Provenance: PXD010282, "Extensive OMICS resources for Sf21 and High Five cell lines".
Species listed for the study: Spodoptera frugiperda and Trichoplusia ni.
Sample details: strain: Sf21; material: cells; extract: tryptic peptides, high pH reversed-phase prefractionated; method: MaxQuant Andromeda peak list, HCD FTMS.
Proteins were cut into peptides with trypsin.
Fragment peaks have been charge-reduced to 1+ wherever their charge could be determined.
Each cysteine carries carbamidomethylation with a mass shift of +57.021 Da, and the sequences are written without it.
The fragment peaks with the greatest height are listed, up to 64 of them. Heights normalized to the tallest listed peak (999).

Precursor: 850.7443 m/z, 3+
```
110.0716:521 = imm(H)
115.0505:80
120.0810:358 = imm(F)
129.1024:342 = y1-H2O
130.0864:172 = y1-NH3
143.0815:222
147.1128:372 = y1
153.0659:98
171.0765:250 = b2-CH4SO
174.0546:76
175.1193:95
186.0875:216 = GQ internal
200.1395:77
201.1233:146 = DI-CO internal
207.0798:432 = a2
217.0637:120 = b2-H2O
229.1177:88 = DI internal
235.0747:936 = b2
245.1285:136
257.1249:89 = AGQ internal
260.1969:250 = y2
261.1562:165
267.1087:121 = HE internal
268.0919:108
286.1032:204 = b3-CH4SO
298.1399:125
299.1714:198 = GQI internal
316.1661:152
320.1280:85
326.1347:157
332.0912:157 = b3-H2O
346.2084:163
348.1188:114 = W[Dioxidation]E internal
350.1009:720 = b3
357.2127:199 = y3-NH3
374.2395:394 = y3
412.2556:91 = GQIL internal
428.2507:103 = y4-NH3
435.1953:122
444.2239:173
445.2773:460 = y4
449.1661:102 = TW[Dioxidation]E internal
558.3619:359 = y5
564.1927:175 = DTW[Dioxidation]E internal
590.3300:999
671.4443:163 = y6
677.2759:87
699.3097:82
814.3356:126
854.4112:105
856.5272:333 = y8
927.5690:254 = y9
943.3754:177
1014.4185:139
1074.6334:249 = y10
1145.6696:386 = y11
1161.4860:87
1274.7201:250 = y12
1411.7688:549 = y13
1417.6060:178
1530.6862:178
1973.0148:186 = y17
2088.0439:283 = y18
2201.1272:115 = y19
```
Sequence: M[Oxidation]SDIDTW[Dioxidation]EIHEAFAGQILANLK
Chance of being right: 0.85
Modifications: oxidation on M1 and dioxidation on W7; Elemental formula: C112H172N28O38S; Monoisotopic mass: 2549.2108 Da; Cleavages seen: 16 of 21; Observed mass: 2549.211 Da; Stretches of unproven order: M1-S2, T6-I9, G15-Q16